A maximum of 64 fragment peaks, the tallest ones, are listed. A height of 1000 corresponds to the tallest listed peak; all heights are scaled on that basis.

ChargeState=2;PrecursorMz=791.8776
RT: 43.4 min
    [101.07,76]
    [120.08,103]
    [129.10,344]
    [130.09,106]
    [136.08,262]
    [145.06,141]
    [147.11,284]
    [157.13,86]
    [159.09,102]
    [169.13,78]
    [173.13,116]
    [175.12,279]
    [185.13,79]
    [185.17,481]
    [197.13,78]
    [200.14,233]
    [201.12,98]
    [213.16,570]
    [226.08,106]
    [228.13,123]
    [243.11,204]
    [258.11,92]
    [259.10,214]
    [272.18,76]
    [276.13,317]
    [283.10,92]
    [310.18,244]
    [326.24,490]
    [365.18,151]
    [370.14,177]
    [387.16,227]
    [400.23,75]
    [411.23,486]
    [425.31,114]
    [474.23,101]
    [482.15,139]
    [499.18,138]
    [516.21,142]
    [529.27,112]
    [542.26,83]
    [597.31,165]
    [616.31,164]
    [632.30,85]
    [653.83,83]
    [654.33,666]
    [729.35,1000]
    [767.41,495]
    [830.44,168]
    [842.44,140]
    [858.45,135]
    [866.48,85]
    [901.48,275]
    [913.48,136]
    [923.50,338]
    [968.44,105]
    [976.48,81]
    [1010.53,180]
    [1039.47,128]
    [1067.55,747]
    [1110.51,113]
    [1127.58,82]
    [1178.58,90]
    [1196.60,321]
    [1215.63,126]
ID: SGNQEGSGVLGWTYK 0.99
PTMs: none
Formula: C69H103N19O24
Monoisotopic mass: 1581.7423 Da
Mass error: -1.1 ppm
Explained intensity: 57%
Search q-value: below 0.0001
Precursor neutral mass: 1581.741 Da
Residues whose order the peaks leave open: S1-G2
Assignments: 147.11 is y1 | 310.18 is y2 | 411.23 is y3 | 597.31 is y4 | 654.33 is y5 | 767.41 is y6 | 866.48 is y7 | 923.50 is y8 | 1010.53 is y9 | 1067.55 is y10 | 1196.60 is y11 | 145.06 is b2 | 259.10 is b3 | 387.16 is b4 | 516.21 is b5 | 129.10 is y1-H2O | 130.09 is y1-NH3 | 1178.58 is y11-H2O | 653.83 is y12-H2O^2 | 370.14 is b4-NH3 | 499.18 is b5-NH3 | 968.44 is b11-H2O | 185.17 is internal VL-CO | 213.16 is internal VL | 243.11 is internal NQ | 258.11 is internal QE | 101.07 is immonium Q | 136.08 is immonium Y | 159.09 is immonium W

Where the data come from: Sample details: organism: mouse cecal microbiota; treatment: 100% U-13C glucose labelling; medium: deoxygenated M9 medium with 0.3 g/L sodium thioglycolate; setting: anaerobic incubation. The peptides result from digestion with trypsin. The instrument in this experiment was Orbitrap Fusion Lumos; ions were fragmented by HCD.